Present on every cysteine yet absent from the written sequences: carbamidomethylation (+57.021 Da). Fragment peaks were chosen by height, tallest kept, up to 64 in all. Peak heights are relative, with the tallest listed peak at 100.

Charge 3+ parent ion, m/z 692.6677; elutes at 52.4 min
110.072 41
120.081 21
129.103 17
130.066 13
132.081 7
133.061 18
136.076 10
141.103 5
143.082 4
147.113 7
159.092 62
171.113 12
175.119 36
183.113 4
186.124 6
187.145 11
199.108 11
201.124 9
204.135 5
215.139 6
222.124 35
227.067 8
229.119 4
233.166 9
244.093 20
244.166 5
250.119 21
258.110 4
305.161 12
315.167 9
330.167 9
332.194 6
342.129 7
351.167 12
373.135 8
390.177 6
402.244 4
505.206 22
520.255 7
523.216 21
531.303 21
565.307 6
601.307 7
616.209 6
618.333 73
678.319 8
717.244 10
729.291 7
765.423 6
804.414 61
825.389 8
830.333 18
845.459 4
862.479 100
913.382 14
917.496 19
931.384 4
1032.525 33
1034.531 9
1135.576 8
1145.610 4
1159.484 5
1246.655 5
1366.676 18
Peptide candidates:
#1 TPEDCNITIDLWSGNGKR (99%)
Mods: only the fixed ones | Molecular formula: C87H138N26O31S | Monoisotopic mass: 2074.9742 Da | Precursor error: +3.4 ppm | Protein: L-ascorbate 6-phosphate lactonase (ulaG, A0A0B7GSZ2) | Protein positions: 52-69 | Order not shown by the fragments: T1-P2, E3-I7, G14-K17
Interpreted peaks:
110.072 41 ?
120.081 21 ?
129.103 17 ?
130.066 13 ?
132.081 7 ?
133.061 18 ?
136.076 10 ?
141.103 5 ?
143.082 4 ?
147.113 7 ?
159.092 62 immonium W
171.113 12 a2
175.119 36 y1
183.113 4 ?
186.124 6 internal GK
187.145 11 internal IT-CO
199.108 11 b2
201.124 9 internal ID-CO
204.135 5 ?
215.139 6 internal IT
222.124 35 ?
227.067 8 ?
229.119 4 internal ID
233.166 9 ?
244.093 20 ?
244.166 5 ?
250.119 21 ?
258.110 4 ?
305.161 12 ?
315.167 9 ?
330.167 9 internal TID
332.194 6 ?
342.129 7 internal PED
351.167 12 ?
373.135 8 ?
390.177 6 ?
402.244 4 ?
505.206 22 ?
520.255 7 ?
523.216 21 ?
531.303 21 y5
565.307 6 ?
601.307 7 y6-NH3
616.209 6 internal PEDCN
618.333 73 y6
678.319 8 ?
717.244 10 ?
729.291 7 internal PEDCNI
765.423 6 ?
804.414 61 y7
825.389 8 ?
830.333 18 b7
845.459 4 ?
862.479 100 ?
913.382 14 b8-H2O
917.496 19 y8
931.384 4 b8
1032.525 33 y9
1034.531 9 ?
1135.576 8 ?
1145.610 4 y10
1159.484 5 ?
1246.655 5 y11
1366.676 18 ?

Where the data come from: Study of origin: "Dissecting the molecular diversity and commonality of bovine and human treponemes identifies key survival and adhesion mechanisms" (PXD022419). Recorded for this sample: material: cell pellet. Protease used: trypsin. The experiment used Q Exactive as its mass spectrometer.